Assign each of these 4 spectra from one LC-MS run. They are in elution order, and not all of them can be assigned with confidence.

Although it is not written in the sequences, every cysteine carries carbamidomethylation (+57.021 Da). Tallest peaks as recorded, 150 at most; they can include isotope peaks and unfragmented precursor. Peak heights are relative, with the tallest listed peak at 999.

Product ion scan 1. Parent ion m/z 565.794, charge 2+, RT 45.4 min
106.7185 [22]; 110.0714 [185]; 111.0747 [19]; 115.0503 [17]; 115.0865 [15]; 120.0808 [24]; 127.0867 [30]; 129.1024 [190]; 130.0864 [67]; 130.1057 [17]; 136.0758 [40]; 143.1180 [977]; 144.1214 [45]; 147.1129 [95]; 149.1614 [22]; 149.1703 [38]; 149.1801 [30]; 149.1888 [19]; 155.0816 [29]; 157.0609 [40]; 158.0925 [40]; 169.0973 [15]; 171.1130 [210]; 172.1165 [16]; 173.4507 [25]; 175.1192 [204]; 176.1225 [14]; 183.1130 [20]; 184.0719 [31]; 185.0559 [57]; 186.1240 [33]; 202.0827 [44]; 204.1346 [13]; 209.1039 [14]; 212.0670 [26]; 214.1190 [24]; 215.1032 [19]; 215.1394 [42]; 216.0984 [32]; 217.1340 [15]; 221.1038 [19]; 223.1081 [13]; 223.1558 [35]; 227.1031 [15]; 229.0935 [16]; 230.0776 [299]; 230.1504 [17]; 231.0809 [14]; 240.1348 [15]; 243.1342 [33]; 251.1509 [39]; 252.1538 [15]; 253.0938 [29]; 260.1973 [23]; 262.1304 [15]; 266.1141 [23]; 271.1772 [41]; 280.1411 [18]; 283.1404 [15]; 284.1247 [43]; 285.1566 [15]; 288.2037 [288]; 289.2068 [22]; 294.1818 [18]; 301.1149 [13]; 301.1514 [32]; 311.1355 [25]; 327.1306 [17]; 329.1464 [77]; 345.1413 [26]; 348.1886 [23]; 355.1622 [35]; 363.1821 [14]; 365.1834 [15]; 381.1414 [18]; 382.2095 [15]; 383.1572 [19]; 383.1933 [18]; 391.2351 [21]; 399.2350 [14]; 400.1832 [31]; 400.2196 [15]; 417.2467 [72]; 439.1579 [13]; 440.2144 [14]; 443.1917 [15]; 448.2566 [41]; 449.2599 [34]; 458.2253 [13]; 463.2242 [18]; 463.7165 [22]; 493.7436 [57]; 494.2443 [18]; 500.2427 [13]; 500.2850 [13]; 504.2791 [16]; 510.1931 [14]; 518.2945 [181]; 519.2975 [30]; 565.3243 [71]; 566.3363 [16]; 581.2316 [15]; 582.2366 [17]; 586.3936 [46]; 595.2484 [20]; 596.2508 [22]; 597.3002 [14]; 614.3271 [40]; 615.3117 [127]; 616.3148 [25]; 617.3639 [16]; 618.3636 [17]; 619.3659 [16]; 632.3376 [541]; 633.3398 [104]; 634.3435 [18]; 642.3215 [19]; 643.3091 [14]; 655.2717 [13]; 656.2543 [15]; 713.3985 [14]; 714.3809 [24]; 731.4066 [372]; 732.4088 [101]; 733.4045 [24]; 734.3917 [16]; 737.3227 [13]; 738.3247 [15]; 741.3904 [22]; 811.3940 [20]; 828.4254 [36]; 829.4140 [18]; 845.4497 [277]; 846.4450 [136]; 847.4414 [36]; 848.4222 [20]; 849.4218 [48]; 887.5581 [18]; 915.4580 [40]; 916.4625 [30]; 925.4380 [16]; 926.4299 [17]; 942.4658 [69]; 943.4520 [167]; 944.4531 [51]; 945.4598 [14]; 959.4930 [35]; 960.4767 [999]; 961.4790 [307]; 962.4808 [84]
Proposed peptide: AVN[Deamidated]NVNTEIR (confidence 85%) or AVNN[Deamidated]VNTEIR (confidence 10%)
Source protein: Enolase (eno, Q8RI55)
Measured neutral mass: 1129.573 Da
Annotated peaks for the first candidate:
- y8, 960.4767
- a2, 143.1180
- y5, 632.3376
- y6, 731.4066
- y8+i, 961.4790
- internal-N[Deamidated]N, 230.0776
- y2, 288.2037
- y7, 845.4497
- b2, 171.1130
- y1, 175.1192
- y4, 518.2945
- y8-NH3, 943.4520
- y5-NH3, 615.3117
- y5+i, 633.3398
- y6+i, 732.4088
- y8+2i, 962.4808
- internal-VN[Deamidated]N, 329.1464
- y3, 417.2467
- y8-H2O, 942.4658
- y8-NH3+i, 944.4531
- a2+i, 144.1214
- internal-N[Deamidated]N-CO, 202.0827
- internal-EI-CO, 215.1394
- y2-NH3, 271.1772
- y5-H2O, 614.3271
- y1-NH3, 158.0925
- y7-NH3, 828.4254
- internal-NV-CO, 186.1240
- internal-EI, 243.1342
- internal-NT, 216.0984
- b4, 400.1832
- y4+i, 519.2975
- internal-NTE, 345.1413
- y5-NH3+i, 616.3148
- internal-NV, 214.1190
- y6-NH3, 714.3809
- y2+i, 289.2068
- internal-VN[Deamidated], 215.1032
- b4-NH3, 383.1572
- y5+2i, 634.3435
- internal-NTE-H2O, 327.1306
- b2+i, 172.1165
- internal-N[Deamidated]NVN, 443.1917
- y3-NH3, 400.2196
- y8-NH3+2i, 945.4598
- internal-N[Deamidated]N+i, 231.0809
- y6-H2O, 713.3985
- y3-H2O, 399.2350
- y1+i, 176.1225
- y4-H2O, 500.2850
- internal-NTEI, 458.2253

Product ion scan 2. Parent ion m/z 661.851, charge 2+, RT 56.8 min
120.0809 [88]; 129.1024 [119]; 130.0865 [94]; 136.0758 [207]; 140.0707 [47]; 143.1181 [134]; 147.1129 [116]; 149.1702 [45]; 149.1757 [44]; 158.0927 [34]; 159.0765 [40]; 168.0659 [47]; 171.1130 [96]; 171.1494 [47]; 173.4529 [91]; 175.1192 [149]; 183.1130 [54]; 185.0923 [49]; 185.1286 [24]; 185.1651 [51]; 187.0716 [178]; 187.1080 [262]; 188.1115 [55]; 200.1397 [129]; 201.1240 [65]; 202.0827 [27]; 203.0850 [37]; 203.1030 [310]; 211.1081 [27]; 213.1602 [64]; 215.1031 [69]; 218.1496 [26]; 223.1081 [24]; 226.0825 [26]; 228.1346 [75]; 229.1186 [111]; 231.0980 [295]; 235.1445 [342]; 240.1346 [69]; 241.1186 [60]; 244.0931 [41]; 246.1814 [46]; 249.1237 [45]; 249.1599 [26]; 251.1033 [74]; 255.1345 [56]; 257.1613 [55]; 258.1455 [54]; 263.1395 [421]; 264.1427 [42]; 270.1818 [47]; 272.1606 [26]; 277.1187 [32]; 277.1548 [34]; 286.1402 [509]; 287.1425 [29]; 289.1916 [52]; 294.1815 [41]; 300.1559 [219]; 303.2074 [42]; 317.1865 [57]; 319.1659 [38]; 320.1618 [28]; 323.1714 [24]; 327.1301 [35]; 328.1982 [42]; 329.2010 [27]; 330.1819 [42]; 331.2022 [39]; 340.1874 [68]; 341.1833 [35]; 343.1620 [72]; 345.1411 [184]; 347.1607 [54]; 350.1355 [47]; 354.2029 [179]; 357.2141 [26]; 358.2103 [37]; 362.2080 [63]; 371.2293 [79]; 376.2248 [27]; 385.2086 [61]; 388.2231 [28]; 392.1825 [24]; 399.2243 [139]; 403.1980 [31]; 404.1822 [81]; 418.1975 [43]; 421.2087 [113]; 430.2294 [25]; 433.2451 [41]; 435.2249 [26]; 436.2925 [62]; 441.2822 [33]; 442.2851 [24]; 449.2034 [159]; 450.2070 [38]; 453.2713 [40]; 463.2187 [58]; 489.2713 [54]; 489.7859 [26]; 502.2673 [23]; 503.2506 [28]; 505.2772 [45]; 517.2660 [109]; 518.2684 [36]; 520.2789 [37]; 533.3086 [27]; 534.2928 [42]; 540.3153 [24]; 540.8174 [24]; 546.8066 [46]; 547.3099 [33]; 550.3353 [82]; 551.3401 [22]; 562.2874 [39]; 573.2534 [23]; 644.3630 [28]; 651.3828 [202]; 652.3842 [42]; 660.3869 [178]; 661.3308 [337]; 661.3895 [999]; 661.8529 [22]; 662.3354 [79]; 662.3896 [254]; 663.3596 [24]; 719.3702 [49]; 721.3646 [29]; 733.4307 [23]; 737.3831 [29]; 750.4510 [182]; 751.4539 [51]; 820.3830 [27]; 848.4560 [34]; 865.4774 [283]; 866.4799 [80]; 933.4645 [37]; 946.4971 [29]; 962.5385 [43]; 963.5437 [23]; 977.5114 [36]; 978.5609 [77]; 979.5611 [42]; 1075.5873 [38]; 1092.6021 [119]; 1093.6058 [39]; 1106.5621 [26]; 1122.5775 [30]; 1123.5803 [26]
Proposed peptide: TENLDVTNK[Methyl]FK (confidence 90%)
Source protein: Organic solvent tolerance protein OstA (HMPREF0397_0253, D5RAL8)
Measured neutral mass: 1321.687 Da
Annotated peaks:
- a2, 203.1030
- b2, 231.0980
- y7, 865.4774
- y5, 651.3828
- b3, 345.1411
- y6, 750.4510
- y9, 1092.6021
- y1-H2O, 129.1024
- y1, 147.1129
- y1-NH3, 130.0865
- immonium F, 120.0809
- y4, 550.3353
- y7+i, 866.4799
- y8, 978.5609
- internal-NLD, 343.1620
- y3, 436.2925
- y5-H2O^2, 317.1865
- y6+i, 751.4539
- y9^2, 546.8066
- internal-TNK[Methyl]F, 505.2772
- y5+i, 652.3842
- y8+i, 979.5611
- y7^2, 433.2451
- y2, 294.1815
- y9+i, 1093.6058
- y9-NH3, 1075.5873
- internal-TNK[Methyl], 358.2103
- b3-H2O, 327.1301
- y7-NH3, 848.4560
- y2-NH3, 277.1548
- y9^2+i, 547.3099
- y4-NH3, 533.3086
- y8^2, 489.7859
- y6-NH3, 733.4307
- b5, 573.2534
- p^2, 661.8529
- y4+i, 551.3401

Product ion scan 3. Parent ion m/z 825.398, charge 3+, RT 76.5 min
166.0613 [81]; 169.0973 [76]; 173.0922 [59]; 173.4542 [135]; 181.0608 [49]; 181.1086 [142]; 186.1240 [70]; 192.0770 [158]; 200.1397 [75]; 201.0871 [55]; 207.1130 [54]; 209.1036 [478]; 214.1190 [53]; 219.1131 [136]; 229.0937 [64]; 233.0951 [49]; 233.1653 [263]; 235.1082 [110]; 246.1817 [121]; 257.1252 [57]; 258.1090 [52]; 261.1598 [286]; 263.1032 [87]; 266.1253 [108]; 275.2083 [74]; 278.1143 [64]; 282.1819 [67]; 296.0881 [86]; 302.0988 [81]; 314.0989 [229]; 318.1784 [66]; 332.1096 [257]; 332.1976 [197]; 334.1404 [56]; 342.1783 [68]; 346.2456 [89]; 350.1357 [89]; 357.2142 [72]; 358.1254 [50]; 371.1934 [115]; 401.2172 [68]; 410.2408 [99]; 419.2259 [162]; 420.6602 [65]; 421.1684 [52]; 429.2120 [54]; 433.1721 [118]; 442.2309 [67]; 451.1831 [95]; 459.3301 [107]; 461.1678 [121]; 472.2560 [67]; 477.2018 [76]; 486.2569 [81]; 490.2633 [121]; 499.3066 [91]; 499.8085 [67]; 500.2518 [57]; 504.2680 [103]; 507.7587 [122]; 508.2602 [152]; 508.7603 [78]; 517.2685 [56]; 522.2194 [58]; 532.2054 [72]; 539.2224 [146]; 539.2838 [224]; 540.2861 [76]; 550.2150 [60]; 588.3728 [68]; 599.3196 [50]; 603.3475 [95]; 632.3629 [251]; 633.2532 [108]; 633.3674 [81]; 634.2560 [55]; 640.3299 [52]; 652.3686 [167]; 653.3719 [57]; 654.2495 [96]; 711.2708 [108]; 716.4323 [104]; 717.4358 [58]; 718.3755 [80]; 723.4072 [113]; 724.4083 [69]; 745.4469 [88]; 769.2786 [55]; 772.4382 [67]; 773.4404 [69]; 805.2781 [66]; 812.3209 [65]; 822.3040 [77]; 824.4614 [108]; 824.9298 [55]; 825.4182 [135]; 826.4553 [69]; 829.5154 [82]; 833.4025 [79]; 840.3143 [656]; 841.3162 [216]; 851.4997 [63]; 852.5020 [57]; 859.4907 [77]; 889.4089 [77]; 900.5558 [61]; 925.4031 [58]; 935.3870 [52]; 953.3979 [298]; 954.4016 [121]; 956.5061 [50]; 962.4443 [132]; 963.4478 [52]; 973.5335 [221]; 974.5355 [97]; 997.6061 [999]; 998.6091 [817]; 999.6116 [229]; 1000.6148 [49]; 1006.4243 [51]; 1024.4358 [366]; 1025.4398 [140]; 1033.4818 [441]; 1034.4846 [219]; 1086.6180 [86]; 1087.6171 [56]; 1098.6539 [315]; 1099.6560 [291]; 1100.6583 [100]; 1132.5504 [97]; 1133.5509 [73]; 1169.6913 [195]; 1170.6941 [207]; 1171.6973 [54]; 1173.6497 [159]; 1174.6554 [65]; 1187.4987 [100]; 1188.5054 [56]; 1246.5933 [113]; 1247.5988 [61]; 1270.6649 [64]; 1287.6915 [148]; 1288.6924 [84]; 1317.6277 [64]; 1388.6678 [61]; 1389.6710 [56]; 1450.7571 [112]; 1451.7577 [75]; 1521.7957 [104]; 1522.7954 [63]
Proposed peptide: AHGSGEN[Deamidated]GEIAYNSLNNIKEEVK (confidence 98%)
Source protein: DegT/DnrJ/EryC1/StrS aminotransferase family protein (degT, D5RFH1)
Measured neutral mass: 2473.172 Da
Annotated peaks:
- b9, 840.3143
- b2, 209.1036
- b11, 1024.4358
- b10, 953.3979
- y5, 632.3629
- y8, 973.5335
- b9+i, 841.3162
- y10, 1173.6497
- y11, 1287.6915
- b6, 539.2224
- a2, 181.1086
- b11+i, 1025.4398
- y2, 246.1817
- b10+i, 954.4016
- internal-GEIA, 371.1934
- y12, 1450.7571
- b8, 711.2708
- b3, 266.1253
- y13, 1521.7957
- y4, 504.2680
- b12, 1187.4987
- y8+i, 974.5355
- b7, 654.2495
- y6, 745.4469
- y9, 1086.6180
- y11+i, 1288.6924
- internal-GEN[Deamidated], 302.0988
- y4-H2O, 486.2569
- y5+i, 633.3674
- b9-H2O, 822.3040
- y7, 859.4907
- b10^2, 477.2018
- y12+i, 1451.7577
- y3-H2O, 357.2142
- internal-LNN, 342.1783
- a9, 812.3209
- y10+i, 1174.6554
- b9^2, 420.6602
- y11-NH3, 1270.6649
- y13+i, 1522.7954
- a10, 925.4031
- b12+i, 1188.5054
- y9+i, 1087.6171
- internal-NSLN, 429.2120
- b10-H2O, 935.3870
- b11-H2O, 1006.4243
- y8-NH3, 956.5061

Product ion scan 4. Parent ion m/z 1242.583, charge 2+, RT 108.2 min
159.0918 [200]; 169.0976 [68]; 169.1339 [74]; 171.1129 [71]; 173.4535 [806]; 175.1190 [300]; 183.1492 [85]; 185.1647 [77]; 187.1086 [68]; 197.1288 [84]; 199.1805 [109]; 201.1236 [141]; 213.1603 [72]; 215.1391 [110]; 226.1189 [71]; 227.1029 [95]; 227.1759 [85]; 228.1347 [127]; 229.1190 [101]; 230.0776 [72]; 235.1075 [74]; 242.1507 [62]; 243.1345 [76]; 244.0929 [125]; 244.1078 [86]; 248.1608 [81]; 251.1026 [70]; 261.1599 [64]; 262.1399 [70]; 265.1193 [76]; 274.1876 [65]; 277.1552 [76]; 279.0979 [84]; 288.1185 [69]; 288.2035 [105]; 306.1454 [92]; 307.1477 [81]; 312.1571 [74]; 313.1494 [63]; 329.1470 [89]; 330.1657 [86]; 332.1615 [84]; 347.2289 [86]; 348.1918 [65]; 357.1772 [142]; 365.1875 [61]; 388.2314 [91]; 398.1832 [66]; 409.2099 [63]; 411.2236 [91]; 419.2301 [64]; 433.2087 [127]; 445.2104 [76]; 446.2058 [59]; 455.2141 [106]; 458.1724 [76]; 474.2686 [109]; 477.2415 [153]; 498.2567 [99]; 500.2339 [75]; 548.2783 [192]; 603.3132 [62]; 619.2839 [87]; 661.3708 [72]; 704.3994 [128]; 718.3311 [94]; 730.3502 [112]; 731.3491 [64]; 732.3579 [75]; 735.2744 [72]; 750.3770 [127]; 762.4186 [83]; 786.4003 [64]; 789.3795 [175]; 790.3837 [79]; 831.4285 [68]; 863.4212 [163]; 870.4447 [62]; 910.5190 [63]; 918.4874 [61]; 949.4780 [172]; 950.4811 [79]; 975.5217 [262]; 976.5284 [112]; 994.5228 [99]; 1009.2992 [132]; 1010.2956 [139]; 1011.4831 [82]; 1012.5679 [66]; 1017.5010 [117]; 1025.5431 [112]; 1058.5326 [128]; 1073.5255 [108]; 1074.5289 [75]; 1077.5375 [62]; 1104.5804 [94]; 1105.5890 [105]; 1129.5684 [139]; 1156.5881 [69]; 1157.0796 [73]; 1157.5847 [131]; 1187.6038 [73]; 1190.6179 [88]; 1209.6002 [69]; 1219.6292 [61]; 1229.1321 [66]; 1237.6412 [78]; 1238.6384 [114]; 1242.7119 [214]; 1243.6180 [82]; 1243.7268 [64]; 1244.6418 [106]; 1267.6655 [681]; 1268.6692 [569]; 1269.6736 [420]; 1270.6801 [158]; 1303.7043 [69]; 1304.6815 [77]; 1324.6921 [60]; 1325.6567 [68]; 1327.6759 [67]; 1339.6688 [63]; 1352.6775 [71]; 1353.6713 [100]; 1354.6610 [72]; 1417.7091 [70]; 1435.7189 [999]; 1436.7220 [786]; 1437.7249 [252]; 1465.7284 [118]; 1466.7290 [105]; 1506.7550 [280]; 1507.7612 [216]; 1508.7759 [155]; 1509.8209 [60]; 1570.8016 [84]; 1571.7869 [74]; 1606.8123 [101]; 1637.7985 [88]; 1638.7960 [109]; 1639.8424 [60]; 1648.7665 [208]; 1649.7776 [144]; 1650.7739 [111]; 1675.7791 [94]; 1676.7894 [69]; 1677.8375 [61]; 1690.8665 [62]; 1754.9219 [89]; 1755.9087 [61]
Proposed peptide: VDNYGTIDFSQGIGN[Deamidated]IGAYSYTK (confidence 45%) or VDNYGTIDFSQGIGNIGAYSYTK picked at isotope +1 (confidence 10%) or VDN[Deamidated]YGTIDFSQGIGNIGAYSYTK (confidence 5%) or VDNYGTIDFSQ[Deamidated]GIGNIGAYSYTK (confidence 5%)
Measured neutral mass: 2483.151 Da
Annotated peaks for the first candidate:
- y7, 789.3795
- y9, 1017.5010
- y14^2, 730.3502
- y4, 498.2567
- y3, 411.2236
- b3, 329.1470
- y2, 248.1608
- y7+i, 790.3837
- y6, 732.3579
- y11, 1187.6038
- a2, 187.1086

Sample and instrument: Sample origin: Fusobacterium nucleatum subsp. nucleatum ATCC 23726. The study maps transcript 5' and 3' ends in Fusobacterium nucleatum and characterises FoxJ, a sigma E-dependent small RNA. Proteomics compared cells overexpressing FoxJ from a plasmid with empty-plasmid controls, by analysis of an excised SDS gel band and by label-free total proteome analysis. The sample: strain: ATCC 23726; material: cells; genome: NZ_CP028109.1. Protease used: trypsin. Peptides were fragmented with HCD and the spectra were recorded on Orbitrap Fusion.